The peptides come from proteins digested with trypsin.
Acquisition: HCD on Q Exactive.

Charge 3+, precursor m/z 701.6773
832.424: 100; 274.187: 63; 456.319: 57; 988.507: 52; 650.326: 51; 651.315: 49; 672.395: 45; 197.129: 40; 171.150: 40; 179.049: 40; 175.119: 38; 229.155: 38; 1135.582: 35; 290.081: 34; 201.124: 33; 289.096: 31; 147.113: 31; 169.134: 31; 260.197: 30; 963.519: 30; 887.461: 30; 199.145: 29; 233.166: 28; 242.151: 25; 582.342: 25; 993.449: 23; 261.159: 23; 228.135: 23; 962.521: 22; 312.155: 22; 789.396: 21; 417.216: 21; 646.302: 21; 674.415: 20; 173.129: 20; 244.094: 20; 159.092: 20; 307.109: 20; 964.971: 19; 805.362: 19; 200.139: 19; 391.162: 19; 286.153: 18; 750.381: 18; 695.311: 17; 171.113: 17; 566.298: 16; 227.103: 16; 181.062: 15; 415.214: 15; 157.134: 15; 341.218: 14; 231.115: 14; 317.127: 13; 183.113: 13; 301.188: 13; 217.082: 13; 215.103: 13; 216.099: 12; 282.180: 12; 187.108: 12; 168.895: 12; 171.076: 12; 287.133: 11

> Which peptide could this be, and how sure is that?
VVDTFQDYFGVC[Carbamidomethyl]SEPVIK
Posterior probability: 0.99

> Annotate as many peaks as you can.
832.424 is y7+ | 456.319 is y4+ | 988.507 is y9+ | 672.395 is y6+ | 171.150 is a2+ | 1135.582 is y10+ | 147.113 is y1+ | 260.197 is y2+ | 199.145 is b2+ | 391.162 is int FQD | 317.127 is int GVC[Carbamidomethyl]